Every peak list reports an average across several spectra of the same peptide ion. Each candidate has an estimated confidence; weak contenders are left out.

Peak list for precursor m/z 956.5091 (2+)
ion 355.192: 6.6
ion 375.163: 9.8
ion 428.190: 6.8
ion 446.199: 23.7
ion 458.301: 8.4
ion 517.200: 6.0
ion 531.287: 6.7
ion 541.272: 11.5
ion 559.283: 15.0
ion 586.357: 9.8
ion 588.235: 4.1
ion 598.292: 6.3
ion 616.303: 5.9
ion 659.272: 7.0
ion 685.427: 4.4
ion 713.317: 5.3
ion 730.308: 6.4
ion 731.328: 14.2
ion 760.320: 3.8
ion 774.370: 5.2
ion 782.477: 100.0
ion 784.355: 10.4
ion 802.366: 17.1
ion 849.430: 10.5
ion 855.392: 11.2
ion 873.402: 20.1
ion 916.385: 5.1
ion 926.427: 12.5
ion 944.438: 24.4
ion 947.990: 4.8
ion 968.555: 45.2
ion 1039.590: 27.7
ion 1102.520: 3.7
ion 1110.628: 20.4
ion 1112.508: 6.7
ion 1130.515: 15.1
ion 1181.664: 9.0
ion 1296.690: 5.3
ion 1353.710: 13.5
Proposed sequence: TIC(+57.02)ALGDAAAWPVQGLIR
Reliability: 99%
Modified residues: carbamidomethylation on C3; Elemental formula: C85H138N24O24S; Theoretical neutral mass: 1911.0037 Da; Backbone bonds with an ion: 13 of 17; Stretches of unproven order: T1-I2, G15-R18
Assigned peaks: y7 at 782.477, y8 at 968.555, y9 at 1039.590, b10 at 944.438, b4 at 446.199, y10 at 1110.628, b9 at 873.402, b8 at 802.366, b11 at 1130.515, b5 at 559.283, b7 at 731.328, y13 at 1353.710, b10-H2O at 926.427, b5-H2O at 541.272, b9-H2O at 855.392, y16^2 at 849.430, b8-H2O at 784.355, y5 at 586.357, b3 at 375.163, y11 at 1181.664, y4 at 458.301, b4-H2O at 428.190, a5 at 531.287, b11-H2O at 1112.508, b6-H2O at 598.292, b6 at 616.303, b7-H2O at 713.317, y12 at 1296.690, a8 at 774.370, precursor-NH3^2 at 947.990, y6 at 685.427, a11 at 1102.520

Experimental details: Derived from Zea mays. Fragmentation: CID.